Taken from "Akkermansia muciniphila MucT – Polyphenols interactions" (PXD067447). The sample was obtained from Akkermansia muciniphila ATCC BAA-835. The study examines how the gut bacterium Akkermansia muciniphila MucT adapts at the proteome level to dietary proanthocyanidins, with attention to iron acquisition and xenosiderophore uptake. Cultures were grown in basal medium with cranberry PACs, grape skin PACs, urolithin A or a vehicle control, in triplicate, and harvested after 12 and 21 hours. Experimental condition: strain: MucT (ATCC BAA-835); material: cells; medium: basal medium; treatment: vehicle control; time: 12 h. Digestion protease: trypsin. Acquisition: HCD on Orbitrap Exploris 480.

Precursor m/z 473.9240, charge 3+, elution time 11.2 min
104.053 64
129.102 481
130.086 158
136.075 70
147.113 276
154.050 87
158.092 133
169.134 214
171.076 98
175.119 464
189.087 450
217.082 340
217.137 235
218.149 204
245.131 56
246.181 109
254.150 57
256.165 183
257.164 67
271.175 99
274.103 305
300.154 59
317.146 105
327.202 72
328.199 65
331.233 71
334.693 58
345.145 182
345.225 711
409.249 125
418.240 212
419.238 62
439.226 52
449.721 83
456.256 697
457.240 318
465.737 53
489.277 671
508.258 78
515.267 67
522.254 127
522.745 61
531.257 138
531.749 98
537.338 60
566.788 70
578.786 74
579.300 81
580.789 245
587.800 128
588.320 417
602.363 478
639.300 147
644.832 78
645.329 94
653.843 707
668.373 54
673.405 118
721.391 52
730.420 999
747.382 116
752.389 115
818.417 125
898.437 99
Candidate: IMVRHDMKYVK (99%)
Mods: none | Elemental formula: C63H106N18O15S2 | Cleavages seen: 7 of 10 | Taxon: Akkermansia muciniphila | Neutral mass: 1418.750 Da | Order not fixed by the main ion series: V3-D6
Ion assignments:
104.053 64 Imm-M
129.102 481 y1-H2O
130.086 158 y1-NH3
136.075 70 Imm-Y
147.113 276 y1
154.050 87 ?
158.092 133 ?
169.134 214 ?
171.076 98 ?
175.119 464 ?
189.087 450 ?
217.082 340 ?
217.137 235 a2
218.149 204 ?
245.131 56 b2
246.181 109 y2
254.150 57 ?
256.165 183 ?
257.164 67 ?
271.175 99 ?
274.103 305 ?
300.154 59 ?
317.146 105 ?
327.202 72 ?
328.199 65 ?
331.233 71 ?
334.693 58 y5++
345.145 182 ?
345.225 711 ?
409.249 125 y3
418.240 212 ?
419.238 62 ?
439.226 52 ?
449.721 83 ?
456.256 697 ?
457.240 318 ?
465.737 53 ?
489.277 671 ?
508.258 78 internal VRHD
515.267 67 ?
522.254 127 ?
522.745 61 ?
531.257 138 ?
531.749 98 ?
537.338 60 y4
566.788 70 ?
578.786 74 b9-H2O++
579.300 81 ?
580.789 245 ?
587.800 128 b9++
588.320 417 y9++
602.363 478 ?
639.300 147 ?
644.832 78 y10-H2O++
645.329 94 y10-NH3++
653.843 707 y10++
668.373 54 y5
673.405 118 ?
721.391 52 ?
730.420 999 ?
747.382 116 ?
752.389 115 b6
818.417 125 ?
898.437 99 ?